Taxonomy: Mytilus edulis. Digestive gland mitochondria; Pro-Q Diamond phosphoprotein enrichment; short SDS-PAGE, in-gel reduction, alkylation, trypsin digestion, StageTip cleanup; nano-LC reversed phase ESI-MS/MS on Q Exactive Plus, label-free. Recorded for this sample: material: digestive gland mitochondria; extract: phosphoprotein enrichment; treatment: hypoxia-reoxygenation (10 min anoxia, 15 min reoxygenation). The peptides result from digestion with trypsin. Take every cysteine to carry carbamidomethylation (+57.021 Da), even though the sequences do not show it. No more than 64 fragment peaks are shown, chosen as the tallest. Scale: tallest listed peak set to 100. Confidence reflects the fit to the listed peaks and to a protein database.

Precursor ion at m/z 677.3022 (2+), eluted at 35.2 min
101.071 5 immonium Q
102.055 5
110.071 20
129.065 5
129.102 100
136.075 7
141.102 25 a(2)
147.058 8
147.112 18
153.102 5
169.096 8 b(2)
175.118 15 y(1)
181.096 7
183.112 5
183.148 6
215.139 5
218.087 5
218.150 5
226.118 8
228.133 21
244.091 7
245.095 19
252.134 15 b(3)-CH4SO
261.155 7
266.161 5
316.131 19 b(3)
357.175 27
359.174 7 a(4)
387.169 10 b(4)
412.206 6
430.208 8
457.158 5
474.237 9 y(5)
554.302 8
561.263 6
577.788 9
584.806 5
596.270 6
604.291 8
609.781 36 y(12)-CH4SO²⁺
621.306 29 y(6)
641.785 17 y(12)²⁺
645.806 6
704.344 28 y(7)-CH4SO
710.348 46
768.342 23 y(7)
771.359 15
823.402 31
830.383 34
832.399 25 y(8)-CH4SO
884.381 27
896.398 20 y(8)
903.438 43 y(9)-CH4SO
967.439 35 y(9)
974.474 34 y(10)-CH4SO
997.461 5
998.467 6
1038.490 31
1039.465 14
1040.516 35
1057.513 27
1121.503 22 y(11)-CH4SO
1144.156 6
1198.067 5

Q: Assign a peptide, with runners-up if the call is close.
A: APM(+15.99)AAQM(+15.99)FGNAGR (prob. 99%)